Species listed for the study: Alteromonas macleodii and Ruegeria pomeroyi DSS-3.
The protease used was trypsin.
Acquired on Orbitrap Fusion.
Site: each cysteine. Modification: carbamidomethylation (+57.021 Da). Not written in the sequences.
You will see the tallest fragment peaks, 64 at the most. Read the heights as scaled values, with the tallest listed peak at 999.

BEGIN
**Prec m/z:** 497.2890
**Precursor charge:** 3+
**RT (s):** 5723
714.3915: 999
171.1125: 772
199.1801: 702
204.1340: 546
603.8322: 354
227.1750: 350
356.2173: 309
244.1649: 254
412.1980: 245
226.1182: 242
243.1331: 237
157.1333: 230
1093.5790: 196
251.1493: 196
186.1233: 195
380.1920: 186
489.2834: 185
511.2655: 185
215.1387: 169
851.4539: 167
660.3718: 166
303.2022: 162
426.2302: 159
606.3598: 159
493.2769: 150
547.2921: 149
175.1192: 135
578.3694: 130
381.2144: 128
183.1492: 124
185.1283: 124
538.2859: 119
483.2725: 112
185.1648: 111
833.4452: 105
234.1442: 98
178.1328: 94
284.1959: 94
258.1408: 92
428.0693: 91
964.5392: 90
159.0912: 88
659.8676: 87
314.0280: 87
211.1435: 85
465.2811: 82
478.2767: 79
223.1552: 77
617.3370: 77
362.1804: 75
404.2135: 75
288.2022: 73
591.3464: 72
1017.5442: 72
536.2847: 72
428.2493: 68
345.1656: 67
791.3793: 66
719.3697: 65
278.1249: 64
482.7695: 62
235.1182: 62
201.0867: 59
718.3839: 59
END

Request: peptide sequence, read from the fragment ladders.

With m/z 497.2890 and charge 3+, the precursor has a neutral mass of 1488.845 Da.

y ions, from the C-terminus, starting at water plus a proton (19.018):
y2 204.1340: +185.1162 = a gap that fits G + K (order open)
y3 303.2022: +99.0682 = V
y4 489.2834: +186.0812 = W
y5 617.3370: +128.0536 = Q
y6 714.3915: +97.0545 = P
y7 851.4539: +137.0624 = H
y8 964.5392: +113.0853 = L/I
y9 1093.5790: +129.0398 = E
End of the y ladder to MH+: 396.27 = a gap, left open

b fragments, read from the N-terminus, starting with one proton (1.007):
b2 171.1125: +170.1052 = a gap that fits A + V, or G + L/I (order open)
b3 284.1959: +113.0834 = L/I

The complement of y 1093.5790 lies 113.08 from b 284.1959: L/I

These steps get as far as <170.1052>LLELHPQWV<185.1162>, leaving the gaps open. L stands for leucine or isoleucine, which have the same mass.

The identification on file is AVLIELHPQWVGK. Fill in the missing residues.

Gap 170.1052 -> AV (170.106)
Gap 185.1162 -> GK (185.116)
Whole peptide: calculated 1488.845 Da, measured 1488.845.

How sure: very high
Interpreted peaks:
204.1340 y2
303.2022 y3
489.2834 y4
617.3370 y5
714.3915 y6
851.4539 y7
426.2302 y7(2+)
964.5392 y8
482.7695 y8(2+)
1093.5790 y9
547.2921 y9(2+)
603.8322 y10(2+)
660.3718 y11(2+)
171.1125 b2
284.1959 b3
186.1233 y2-H2O
538.2859 y9-H2O(2+)
356.2173 internal-LIE
362.1804 internal-ELH-H2O
380.1920 internal-ELH
412.1980 internal-PQW
493.2769 internal-IELH
511.2655 internal-PQWV
159.0912 W immonium